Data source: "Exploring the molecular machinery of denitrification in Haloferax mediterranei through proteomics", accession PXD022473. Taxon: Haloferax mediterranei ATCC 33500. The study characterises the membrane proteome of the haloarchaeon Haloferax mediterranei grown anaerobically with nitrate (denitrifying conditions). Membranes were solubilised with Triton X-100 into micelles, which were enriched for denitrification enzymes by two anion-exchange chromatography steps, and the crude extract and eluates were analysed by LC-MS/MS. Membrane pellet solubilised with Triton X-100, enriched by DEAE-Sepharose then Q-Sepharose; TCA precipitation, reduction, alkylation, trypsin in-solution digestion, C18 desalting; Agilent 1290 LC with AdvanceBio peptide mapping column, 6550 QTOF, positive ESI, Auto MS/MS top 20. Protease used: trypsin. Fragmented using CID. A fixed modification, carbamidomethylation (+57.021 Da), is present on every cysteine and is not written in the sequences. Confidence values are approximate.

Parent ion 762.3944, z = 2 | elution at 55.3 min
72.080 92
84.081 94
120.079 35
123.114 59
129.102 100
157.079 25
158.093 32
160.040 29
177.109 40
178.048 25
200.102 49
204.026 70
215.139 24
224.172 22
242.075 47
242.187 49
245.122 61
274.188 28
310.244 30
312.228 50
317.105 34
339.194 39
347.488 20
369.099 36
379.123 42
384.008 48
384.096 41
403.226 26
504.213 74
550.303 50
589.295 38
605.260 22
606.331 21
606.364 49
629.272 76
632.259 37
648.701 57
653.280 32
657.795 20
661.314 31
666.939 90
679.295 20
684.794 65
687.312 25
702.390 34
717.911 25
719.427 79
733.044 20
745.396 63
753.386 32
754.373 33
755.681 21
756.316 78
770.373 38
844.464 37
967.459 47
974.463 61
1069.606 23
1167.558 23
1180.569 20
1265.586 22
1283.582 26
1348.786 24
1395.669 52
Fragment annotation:
274.188,y2+ +VR
403.226,y3+ +E
550.303,y4+ +F
1167.558,y11+
1395.669,y13+ +LD
242.187,b2+ +KL
974.463,b10+
158.093,y1-NH3+
1265.586,y12-NH3+
224.172,b2-H2O+
753.386,prec-H2O++
72.080,Imm-V
84.081,Imm-K-NH3
120.079,Imm-F
Putative peptide: KLDSGGSLTDFEVR
Certainty: 90%
PTMs: none; Formula: C65H106N18O24; Calculated mass: 1522.7627 Da; Mass error: +7.5 ppm; Measured neutral mass: 1522.774 Da